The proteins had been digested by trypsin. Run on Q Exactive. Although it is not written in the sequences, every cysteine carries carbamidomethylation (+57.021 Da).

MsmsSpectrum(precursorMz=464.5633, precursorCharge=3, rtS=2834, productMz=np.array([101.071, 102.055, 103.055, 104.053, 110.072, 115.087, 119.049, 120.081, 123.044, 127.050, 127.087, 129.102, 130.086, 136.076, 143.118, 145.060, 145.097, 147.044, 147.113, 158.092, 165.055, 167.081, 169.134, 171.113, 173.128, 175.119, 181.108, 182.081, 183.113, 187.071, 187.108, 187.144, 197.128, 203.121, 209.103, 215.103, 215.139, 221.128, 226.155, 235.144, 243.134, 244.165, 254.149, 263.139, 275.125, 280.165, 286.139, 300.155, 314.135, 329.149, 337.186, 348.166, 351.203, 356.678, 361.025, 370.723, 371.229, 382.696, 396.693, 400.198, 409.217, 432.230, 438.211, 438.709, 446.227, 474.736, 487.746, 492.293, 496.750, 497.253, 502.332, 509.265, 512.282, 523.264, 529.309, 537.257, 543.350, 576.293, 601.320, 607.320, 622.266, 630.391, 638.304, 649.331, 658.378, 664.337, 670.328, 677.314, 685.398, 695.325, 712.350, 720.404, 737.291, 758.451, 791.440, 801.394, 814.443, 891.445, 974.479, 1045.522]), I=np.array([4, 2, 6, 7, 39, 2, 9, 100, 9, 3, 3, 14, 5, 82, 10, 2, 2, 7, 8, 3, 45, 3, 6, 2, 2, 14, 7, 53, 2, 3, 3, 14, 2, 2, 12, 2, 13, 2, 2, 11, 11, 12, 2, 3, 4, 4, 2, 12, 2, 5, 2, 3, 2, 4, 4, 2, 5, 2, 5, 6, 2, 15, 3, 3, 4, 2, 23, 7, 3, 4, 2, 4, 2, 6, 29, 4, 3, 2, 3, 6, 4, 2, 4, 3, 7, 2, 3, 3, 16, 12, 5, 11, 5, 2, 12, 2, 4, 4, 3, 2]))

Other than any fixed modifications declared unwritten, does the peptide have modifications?
No modifications to list.

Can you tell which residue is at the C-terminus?
That is tyrosine (Y).

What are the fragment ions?
110.072 is imm H | 120.081 is imm F | 136.076 is imm Y | 169.134 is int PV-CO | 182.081 is y1 | 197.128 is int PV | 235.144 is a2 | 254.149 is int GPV | 263.139 is b2 | 275.125 is int HH | 329.149 is y2 | 348.166 is b6 2+ | 396.693 is b7 2+ | 400.198 is b3 | 446.227 is b8 2+ | 487.746 is b9-H2O 2+ | 496.750 is b9 2+ | 509.265 is a4 | 523.264 is b10-H2O 2+ | 537.257 is b4 | 638.304 is b5 | 677.314 is b6-H2O | 695.325 is b6 | 891.445 is b8 | 974.479 is b9-H2O | 1045.522 is b10-H2O

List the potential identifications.
VYHHTGPVTAFY
ID confidence: high

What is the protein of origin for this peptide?
Alanine--glyoxylate aminotransferase (A0A8C4I0Z6), residues 286 to 297 (other genes whose proteins hold it: 4).

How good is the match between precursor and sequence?
From the calculated m/z, 464.5629, an error of +0.8 ppm follows.

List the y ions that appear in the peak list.
y1 and y2.